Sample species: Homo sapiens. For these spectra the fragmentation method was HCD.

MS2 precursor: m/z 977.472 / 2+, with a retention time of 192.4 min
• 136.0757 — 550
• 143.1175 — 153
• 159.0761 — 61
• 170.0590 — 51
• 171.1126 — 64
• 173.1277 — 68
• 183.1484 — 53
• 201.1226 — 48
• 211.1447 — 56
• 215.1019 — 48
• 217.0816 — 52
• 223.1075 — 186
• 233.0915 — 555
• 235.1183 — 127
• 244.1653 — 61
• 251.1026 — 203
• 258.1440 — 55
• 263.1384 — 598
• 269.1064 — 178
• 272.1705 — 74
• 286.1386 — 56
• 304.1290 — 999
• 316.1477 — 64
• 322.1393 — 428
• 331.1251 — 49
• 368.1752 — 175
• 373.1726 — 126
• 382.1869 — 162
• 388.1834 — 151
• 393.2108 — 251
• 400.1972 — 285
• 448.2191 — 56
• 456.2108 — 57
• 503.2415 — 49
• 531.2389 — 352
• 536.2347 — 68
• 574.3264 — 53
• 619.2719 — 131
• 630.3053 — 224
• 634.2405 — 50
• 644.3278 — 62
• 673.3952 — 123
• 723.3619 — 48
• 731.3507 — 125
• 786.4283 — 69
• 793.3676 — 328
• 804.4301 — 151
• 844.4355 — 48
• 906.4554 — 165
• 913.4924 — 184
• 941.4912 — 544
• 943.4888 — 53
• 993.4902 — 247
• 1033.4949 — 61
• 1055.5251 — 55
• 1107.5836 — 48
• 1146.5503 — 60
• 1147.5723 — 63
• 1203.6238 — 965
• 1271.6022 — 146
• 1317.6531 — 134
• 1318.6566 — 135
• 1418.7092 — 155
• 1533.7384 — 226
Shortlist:
1. YSAVDTNPLSLYVMHPF | 99%
Molecular formula: C91H132N20O26S
Calculated monoisotopic mass: 1952.9342 Da
From protein: Ethanolaminephosphotransferase 1 (SELENOI, Q9C0D9)
Protein positions: 20-36
Organism: Homo sapiens
Neutral mass: 1952.929 Da
Residues whose order the peaks leave open: Y1-S2, P8-L9, P16-F17
Fragment assignments: 136.08: imm(Y), 143.12: int. AV-CO, 159.08: int. SA, 171.11: int. AV, 173.13: int. LS-CO, 183.15: int. PL-CO, 201.12: int. LS, 211.14: int. PL, 215.10: int. VD, 217.08: int. DT, 223.11: a2, 233.09: b2-H2O, 235.12: int. HP, 251.10: b2, 258.14: int. SAV, 263.14: y2, 269.11: int. MH, 286.14: int. AVD, 304.13: b3-H2O, 316.15: int. VDT, 322.14: b3, 331.13: int. DTN, 368.18: int. VMH, 373.17: int. SAVD, 382.19: y3-H2O, 400.20: y3, 531.24: y4, 536.23: b5, 574.33: int. PLSLY, 619.27: b6-H2O, 630.31: y5, 673.40: int. PLSLYV, 793.37: y6, 906.46: y7, 993.49: y8, 1203.62: y10, 1317.65: y11, 1318.66: y11 iso1, 1418.71: y12, 1533.74: y13